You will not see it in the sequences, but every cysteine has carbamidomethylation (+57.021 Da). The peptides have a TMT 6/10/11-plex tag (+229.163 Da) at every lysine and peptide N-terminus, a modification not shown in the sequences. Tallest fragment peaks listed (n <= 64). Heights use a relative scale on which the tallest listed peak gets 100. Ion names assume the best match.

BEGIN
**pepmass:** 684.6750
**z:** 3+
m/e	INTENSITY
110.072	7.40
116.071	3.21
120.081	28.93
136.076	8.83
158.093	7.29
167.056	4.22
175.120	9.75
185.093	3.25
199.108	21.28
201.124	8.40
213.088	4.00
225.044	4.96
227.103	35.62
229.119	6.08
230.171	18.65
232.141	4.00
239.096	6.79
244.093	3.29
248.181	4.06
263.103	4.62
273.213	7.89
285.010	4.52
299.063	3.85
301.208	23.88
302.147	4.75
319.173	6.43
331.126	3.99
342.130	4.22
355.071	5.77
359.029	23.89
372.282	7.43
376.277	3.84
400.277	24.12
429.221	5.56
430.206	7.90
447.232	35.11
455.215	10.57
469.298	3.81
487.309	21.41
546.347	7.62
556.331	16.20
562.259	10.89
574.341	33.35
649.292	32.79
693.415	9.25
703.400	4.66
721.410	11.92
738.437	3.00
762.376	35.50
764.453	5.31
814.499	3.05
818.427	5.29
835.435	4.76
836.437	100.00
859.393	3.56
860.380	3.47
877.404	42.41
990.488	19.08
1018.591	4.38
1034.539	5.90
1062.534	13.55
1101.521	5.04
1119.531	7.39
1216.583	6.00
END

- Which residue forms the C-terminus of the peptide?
  It is arginine (R).

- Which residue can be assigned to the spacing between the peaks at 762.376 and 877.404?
  The separation is 115.028, consistent with aspartate (D) at residue mass 115.027.

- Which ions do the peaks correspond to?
  175.120 is y1 | 232.141 is y2 | 319.173 is y3 | 447.232 is y4 | 562.259 is y5 | 649.292 is y6 | 762.376 is y7 | 877.404 is y8 | 990.488 is y9 | 1119.531 is y10 | 1216.583 is y11 | 301.208 is b1 | 400.277 is b2 | 487.309 is b3 | 574.341 is b4 | 721.410 is b5 | 836.437 is b6 | 1062.534 is b8 | 158.093 is y1-NH3 | 302.147 is y3-NH3 | 429.221 is y4-H2O | 430.206 is y4-NH3 | 859.393 is y8-H2O | 860.380 is y8-NH3 | 1101.521 is y10-H2O | 469.298 is b3-H2O | 556.331 is b4-H2O | 703.400 is b5-H2O | 818.427 is b6-H2O | 273.213 is a1 | 372.282 is a2 | 546.347 is a4 | 693.415 is a5 | 1034.539 is a8 | 185.093 is internal-DP-CO | 199.108 is internal-PE-CO | 201.124 is internal-LS | 213.088 is internal-DP | 227.103 is internal-PE | 229.119 is internal-ID | 244.093 is internal-N(deam)Q | 263.103 is internal-FD | 331.126 is internal-SN(deam)Q | 342.130 is internal-DPE | 455.215 is internal-DPEI | 120.081 is Imm-F | 230.171 is tag ion

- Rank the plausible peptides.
  AVSSFDPEIDLSN(deam)QSGR (confident, 99%)

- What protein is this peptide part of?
  Receptor-type tyrosine-protein phosphatase mu (Ptprm, P28828), residues 522 to 538.

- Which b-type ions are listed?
  b1, b2, b3, b4, b5, b6 and b8.

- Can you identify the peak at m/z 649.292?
  m/z 649.292 is due to y6, that is, the last 6 residues (SNQSGR), charge 1+.